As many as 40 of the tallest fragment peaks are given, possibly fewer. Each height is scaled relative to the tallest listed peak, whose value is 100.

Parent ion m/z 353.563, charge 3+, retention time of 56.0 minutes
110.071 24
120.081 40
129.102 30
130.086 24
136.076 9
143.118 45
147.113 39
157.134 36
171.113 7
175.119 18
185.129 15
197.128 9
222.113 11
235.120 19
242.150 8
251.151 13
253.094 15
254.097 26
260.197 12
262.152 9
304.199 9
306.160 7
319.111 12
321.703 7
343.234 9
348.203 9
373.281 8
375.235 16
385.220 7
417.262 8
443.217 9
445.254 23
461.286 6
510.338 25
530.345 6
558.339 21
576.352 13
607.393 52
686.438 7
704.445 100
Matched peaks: imm H at 110.071 | y1-H2O at 129.102 | y1-NH3 at 130.086 | internal GL-CO at 143.118 | y1 at 147.113 | a2 at 157.134 | internal GL at 171.113 | b2 at 185.129 | internal PH at 235.120 | b3 at 242.150 | internal HL at 251.151 | y2 at 260.197 | y5 2+ at 304.199 | internal PHL at 348.203 | y3 at 373.281 | internal LPPH at 445.254 | internal PHLL at 461.286 | y4 at 510.338 | internal PPHLL at 558.339 | y5 at 607.393 | y6 at 704.445
First choice: IAGLPPHLLK 99%
Modifications: none
Share of listed intensity explained: 69%
Bonds covered: 8 of 9
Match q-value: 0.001
Species: Dehalobacter restrictus

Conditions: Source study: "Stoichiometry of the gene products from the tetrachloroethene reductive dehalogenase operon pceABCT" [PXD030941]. This one is from Dehalobacter restrictus. Sonication lysis, ultracentrifugation into soluble and membrane fractions, RapiGest, reduction/alkylation, Trypsin/LysC digestion, C18 stage tip; nanoLC C18 150 min gradient on Orbitrap Exploris 480, DDA top10 HCD. The enzyme used for digestion was trypsin. MS2 spectra: HCD, acquired on Orbitrap Exploris 480.